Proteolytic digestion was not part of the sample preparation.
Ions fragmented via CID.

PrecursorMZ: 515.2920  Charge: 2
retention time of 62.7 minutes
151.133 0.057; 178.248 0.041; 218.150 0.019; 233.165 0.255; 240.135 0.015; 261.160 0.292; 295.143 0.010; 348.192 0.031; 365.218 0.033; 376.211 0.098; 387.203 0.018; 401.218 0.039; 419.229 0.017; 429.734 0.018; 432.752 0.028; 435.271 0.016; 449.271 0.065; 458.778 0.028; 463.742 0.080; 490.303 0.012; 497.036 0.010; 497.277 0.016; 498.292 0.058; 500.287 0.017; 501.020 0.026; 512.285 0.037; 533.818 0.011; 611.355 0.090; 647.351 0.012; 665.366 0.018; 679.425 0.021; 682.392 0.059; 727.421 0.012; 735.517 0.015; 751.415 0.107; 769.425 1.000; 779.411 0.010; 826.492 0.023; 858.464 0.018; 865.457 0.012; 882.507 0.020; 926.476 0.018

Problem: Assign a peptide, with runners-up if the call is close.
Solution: FLSAVFFAK 0.99

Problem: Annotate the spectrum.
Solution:
y2	218.150
a2	233.165
b2	261.160
FF internal	295.143
b3	348.192
y3	365.218
y7-H2O++	376.211
b4-H2O	401.218
b4	419.229
y8-H2O++	432.752
b5-H2O	500.287
y4	512.285
y5	611.355
b6-H2O	647.351
b6	665.366
y6	682.392
y7-H2O	751.415
y7	769.425
b8-H2O	865.457
y8	882.507

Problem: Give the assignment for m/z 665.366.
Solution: m/z 665.366 is due to b6, that is, the first 6 residues (FLSAVF), charge 1+.